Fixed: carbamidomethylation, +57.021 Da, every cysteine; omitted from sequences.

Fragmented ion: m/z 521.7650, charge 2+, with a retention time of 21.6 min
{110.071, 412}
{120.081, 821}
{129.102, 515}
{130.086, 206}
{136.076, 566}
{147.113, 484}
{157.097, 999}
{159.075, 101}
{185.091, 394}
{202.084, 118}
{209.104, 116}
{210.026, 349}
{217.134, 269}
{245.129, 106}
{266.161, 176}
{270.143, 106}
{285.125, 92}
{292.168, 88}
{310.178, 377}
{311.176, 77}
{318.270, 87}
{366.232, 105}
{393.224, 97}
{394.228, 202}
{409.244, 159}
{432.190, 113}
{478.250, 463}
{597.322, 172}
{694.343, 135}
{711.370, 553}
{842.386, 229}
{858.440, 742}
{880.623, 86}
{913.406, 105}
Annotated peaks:
* 147.113 = y1 +K
* 310.178 = y2 +Y
* 409.244 = y3 +V
* 597.322 = y5 +ST
* 711.370 = y6 +N
* 858.440 = y7 +F
* 478.250 = y8 2+ +P
* 185.091 = b2 +SP
* 129.102 = y1-H2O
* 130.086 = y1-NH3
* 292.168 = y2-H2O
* 694.343 = y6-NH3
* 157.097 = a2
* 202.084 = internal-NS
* 217.134 = internal-PF-CO
* 245.129 = internal-PF
* 120.081 = immonium F
* 136.076 = immonium Y
Proposed peptides: {"SPFNSTVYK": 0.99}
Chemical formula: C48H71N11O15; Calculated mass: 1041.5131 Da; Matched intensity: 75%; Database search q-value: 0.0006; Neutral mass: 1041.515 Da; Residues whose order the peaks leave open: S5-T6

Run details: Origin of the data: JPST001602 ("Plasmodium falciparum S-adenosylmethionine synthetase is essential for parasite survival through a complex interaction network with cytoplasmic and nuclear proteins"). Sample conditions: organism: Plasmodium falciparum; strain: NF54; extract: streptavidin pull-down of biotinylated proteins; method: nanoLC-MS/MS Orbitrap Exploris 480 DDA positive mode. Digestion: trypsin. Peptide fragmentation: HCD.